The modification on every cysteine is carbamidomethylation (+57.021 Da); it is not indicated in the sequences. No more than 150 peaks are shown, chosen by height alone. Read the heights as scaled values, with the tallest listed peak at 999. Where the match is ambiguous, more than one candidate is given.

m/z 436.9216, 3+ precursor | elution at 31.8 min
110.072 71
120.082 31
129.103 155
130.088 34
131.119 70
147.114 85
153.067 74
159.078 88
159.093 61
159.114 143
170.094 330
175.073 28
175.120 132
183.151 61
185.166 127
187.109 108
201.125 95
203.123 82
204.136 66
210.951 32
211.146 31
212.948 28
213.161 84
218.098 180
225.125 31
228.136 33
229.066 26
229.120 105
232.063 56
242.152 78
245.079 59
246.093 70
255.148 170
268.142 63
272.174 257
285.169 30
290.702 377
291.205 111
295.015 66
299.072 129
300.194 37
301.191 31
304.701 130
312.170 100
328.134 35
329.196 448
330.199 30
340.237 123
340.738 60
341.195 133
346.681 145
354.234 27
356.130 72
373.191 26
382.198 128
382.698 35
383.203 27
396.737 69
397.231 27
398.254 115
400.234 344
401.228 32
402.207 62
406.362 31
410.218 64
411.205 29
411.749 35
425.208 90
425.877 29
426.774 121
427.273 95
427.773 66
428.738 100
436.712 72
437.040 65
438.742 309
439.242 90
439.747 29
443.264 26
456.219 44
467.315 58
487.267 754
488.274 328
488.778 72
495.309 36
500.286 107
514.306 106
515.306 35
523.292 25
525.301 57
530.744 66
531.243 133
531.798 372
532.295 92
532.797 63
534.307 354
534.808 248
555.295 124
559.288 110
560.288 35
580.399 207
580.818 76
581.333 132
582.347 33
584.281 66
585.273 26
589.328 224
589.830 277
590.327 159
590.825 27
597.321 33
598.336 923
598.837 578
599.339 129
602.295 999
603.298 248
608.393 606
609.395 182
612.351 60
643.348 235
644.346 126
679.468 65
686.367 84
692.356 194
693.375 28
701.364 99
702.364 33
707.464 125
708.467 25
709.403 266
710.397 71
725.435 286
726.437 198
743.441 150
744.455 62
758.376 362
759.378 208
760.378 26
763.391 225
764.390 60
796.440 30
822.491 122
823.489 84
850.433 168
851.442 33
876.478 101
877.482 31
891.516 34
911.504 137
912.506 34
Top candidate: IQRPLVDSAGPR
Match probability: 99%
PTMs: none | Molecular formula: C56H97N19O17 | Precursor error: +9.1 ppm | Cleavages seen: 11 of 11 | Protein match: Tastin (TROAP, Q12815) | Position in protein: 58-69 | Organism: Homo sapiens | Order taken from the database: none
Peaks accounted for: y1 175.120; y2 272.174; y3 329.196; y4 400.234; y5 487.267; y6 602.295; y7 701.364; y9 911.504; y10(2+) 534.307; y11(2+) 598.336; b2 242.152; b3 398.254; b4 495.309; b5 608.393; b5(2+) 304.701; b6 707.464; b6(2+) 354.234; b7 822.491; b7(2+) 411.749; y2-NH3 255.148; y3-NH3 312.170; y6-H2O 584.281; y6-NH3 585.273; y8-H2O 796.440; y10-H2O(2+) 525.301; y11-H2O(2+) 589.328; b2-NH3 225.125; b8-H2O 891.516; a4 467.315; a5 580.399; a6 679.468; int(SA) 159.078; int(PL-CO) 183.151; int(LV-CO) 185.166; int(PL) 211.146; int(LV) 213.161; int(QR) 285.169; y3+i 330.199; y5+i 488.274; y10(2+)+i 534.808; y11-H2O(2+)+i 589.830; y11-H2O(2+)+2i 590.327; y11-H2O(2+)+3i 590.825; y11(2+)+i 598.837; y11(2+)+2i 599.339; y6+i 603.298; b5+i 609.395; y7+i 702.364; b6+i 708.467; b7+i 823.489; y9+i 912.506

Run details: The sample was obtained from Homo sapiens. Peptide fragmentation: HCD.